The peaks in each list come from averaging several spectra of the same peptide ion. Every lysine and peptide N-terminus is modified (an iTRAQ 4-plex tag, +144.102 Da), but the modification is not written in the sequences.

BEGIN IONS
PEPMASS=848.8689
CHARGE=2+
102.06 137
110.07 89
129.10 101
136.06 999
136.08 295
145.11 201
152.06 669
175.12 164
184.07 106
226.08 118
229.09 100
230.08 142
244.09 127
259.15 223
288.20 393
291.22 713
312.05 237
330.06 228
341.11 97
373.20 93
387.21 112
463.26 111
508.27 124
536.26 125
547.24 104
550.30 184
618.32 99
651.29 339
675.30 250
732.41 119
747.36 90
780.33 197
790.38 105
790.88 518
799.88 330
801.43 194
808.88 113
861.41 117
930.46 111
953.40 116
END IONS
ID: NNYDESS[+79.9663]LSGDK
How sure: 75%
Next best: NNYDES[+79.9663]SLSGDK [25%]
The peaks do not settle the modification site.
Explained peaks (first sequence):
291.22 y1
463.26 y3
550.30 y4
259.15 b1
373.20 b2
536.26 b3
651.29 b4
780.33 b5
732.41 y6-98
508.27 a3
799.88 parent-98^2
102.06 E immonium
136.08 Y immonium
145.11 intact tag

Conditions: The origin of the sample is Plasmodium falciparum. Dissociation method: HCD.